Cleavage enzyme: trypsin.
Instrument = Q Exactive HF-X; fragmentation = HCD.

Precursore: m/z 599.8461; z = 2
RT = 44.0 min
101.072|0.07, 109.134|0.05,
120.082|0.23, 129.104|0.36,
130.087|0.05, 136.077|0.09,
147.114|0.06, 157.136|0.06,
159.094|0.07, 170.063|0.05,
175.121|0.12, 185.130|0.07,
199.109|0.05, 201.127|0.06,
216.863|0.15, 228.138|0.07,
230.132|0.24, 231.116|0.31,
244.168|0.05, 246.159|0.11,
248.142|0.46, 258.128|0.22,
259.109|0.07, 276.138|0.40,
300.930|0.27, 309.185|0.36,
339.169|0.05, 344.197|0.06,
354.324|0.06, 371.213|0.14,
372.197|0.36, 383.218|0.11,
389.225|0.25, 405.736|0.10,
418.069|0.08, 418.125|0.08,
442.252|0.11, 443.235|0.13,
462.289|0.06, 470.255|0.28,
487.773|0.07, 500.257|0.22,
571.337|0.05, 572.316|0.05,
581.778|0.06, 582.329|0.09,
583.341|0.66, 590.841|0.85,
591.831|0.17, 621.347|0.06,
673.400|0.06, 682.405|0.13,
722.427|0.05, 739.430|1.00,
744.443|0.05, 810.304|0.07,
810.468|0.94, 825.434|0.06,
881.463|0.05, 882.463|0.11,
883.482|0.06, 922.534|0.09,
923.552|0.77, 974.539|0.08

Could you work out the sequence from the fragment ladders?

The precursor is at m/z 599.8461, its charge is 2+, and its neutral mass is 1197.678 Da.

y ladder as read from the C-terminus, with water plus a proton (19.018) as the base:
y1 175.121: +156.103 = R
y2 246.159: +71.038 = A
y3 383.218: +137.059 = H
y4 470.255: +87.037 = S
y5 583.341: +113.086 = L/I
y6 682.405: +99.064 = V
y7 739.430: +57.025 = G
y8 810.468: +71.038 = A
y9 923.552: +113.084 = L/I
Subtracting the last y ion from MH+: 275.13 = a gap consistent with F + Q, or K + M(+15.99)

Beginning at a proton (1.007), read the b ions from the N-terminus:
b2 276.138: +275.131 = a gap consistent with F + Q, or K + M(+15.99)
b3 389.225: +113.087 = L/I

Combined: (275.131 Da)LAGVLSHAR. These steps give only the mass of each gap. L = Leu or Ile.

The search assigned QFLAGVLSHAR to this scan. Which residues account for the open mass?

QF weighs 275.127, for the gap of 275.131.
Peptide mass: 1197.662 Da (calculated).

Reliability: high
Peak annotations:
a1	101.072
immonium F	120.082
int(LA-CO)	157.136
y1	175.121
int(LA)	185.130
int(LS)	201.127
int(AGV)	228.138
y2	246.159
a2	248.142
b2-H2O	258.128
b2-NH3	259.109
b2	276.138
b3-H2O	371.213
b3-NH3	372.197
y3	383.218
b3	389.225
y8^2+	405.736
b4-H2O	442.252
b4-NH3	443.235
y4	470.255
b5-NH3	500.257
y5	583.341
prec-H2O^2+	590.841
y6	682.405
y7	739.430
y8	810.468
y9	923.552